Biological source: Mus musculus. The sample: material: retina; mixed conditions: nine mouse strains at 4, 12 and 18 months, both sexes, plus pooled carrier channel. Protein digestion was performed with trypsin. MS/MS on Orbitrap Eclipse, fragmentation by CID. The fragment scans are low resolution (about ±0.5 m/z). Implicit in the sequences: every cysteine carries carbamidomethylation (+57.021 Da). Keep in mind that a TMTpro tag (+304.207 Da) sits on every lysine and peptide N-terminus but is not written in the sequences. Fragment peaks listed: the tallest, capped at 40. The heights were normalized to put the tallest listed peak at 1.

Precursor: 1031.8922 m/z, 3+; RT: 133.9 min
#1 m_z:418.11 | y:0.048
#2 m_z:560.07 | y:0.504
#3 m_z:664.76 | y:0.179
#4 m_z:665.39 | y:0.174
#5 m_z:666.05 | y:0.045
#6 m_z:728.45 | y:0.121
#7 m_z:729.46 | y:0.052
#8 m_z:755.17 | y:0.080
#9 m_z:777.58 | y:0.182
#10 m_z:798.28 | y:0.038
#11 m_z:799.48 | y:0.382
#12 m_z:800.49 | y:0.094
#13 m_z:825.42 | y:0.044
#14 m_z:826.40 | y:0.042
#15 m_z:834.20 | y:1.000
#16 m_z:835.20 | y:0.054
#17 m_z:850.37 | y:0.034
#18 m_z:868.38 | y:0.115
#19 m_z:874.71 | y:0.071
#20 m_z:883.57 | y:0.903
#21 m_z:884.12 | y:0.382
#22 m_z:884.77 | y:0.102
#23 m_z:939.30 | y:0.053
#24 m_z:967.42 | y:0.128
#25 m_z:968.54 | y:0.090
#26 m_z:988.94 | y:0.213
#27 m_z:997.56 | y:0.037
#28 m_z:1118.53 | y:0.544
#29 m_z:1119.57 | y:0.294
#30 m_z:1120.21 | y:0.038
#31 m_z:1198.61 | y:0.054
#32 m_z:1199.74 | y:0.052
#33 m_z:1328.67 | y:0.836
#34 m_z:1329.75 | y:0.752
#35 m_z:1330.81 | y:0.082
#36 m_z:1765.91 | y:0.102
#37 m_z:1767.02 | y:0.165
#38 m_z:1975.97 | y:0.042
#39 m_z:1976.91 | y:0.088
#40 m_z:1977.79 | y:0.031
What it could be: {"LFYAPTSGGPEELVPIPGNTNYAILR": "90%"}
Calculated monoisotopic mass: 3092.6507 Da
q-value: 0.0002
Organism: Mus musculus
Observed mass: 3092.655 Da
Stretches of unproven order: L1-Y3, P5-T6, S7-G9, P10-E12, P15-I16, P17-N19, T20-R26
Labelled peaks:
#1 m_z:418.11 | y:0.048 | id:?
#2 m_z:560.07 | y:0.504 | id:y(10)++
#3 m_z:664.76 | y:0.179 | id:y(12)++
#4 m_z:665.39 | y:0.174 | id:?
#5 m_z:666.05 | y:0.045 | id:?
#6 m_z:728.45 | y:0.121 | id:b(3)+
#7 m_z:729.46 | y:0.052 | id:b(3)+ iso1
#8 m_z:755.17 | y:0.080 | id:?
#9 m_z:777.58 | y:0.182 | id:b(12)++
#10 m_z:798.28 | y:0.038 | id:?
#11 m_z:799.48 | y:0.382 | id:b(4)+
#12 m_z:800.49 | y:0.094 | id:b(4)+ iso1
#13 m_z:825.42 | y:0.044 | id:?
#14 m_z:826.40 | y:0.042 | id:?
#15 m_z:834.20 | y:1.000 | id:b(13)++
#16 m_z:835.20 | y:0.054 | id:?
#17 m_z:850.37 | y:0.034 | id:y(7)+
#18 m_z:868.38 | y:0.115 | id:?
#19 m_z:874.71 | y:0.071 | id:b(14)-H2O++
#20 m_z:883.57 | y:0.903 | id:b(14)++
#21 m_z:884.12 | y:0.382 | id:?
#22 m_z:884.77 | y:0.102 | id:?
#23 m_z:939.30 | y:0.053 | id:?
#24 m_z:967.42 | y:0.128 | id:?
#25 m_z:968.54 | y:0.090 | id:?
#26 m_z:988.94 | y:0.213 | id:b(16)++
#27 m_z:997.56 | y:0.037 | id:b(6)+
#28 m_z:1118.53 | y:0.544 | id:y(10)+
#29 m_z:1119.57 | y:0.294 | id:y(10)+ iso1
#30 m_z:1120.21 | y:0.038 | id:?
#31 m_z:1198.61 | y:0.054 | id:b(9)+
#32 m_z:1199.74 | y:0.052 | id:?
#33 m_z:1328.67 | y:0.836 | id:y(12)+
#34 m_z:1329.75 | y:0.752 | id:y(12)+ iso1
#35 m_z:1330.81 | y:0.082 | id:?
#36 m_z:1765.91 | y:0.102 | id:b(14)+
#37 m_z:1767.02 | y:0.165 | id:?
#38 m_z:1975.97 | y:0.042 | id:b(16)+
#39 m_z:1976.91 | y:0.088 | id:?
#40 m_z:1977.79 | y:0.031 | id:?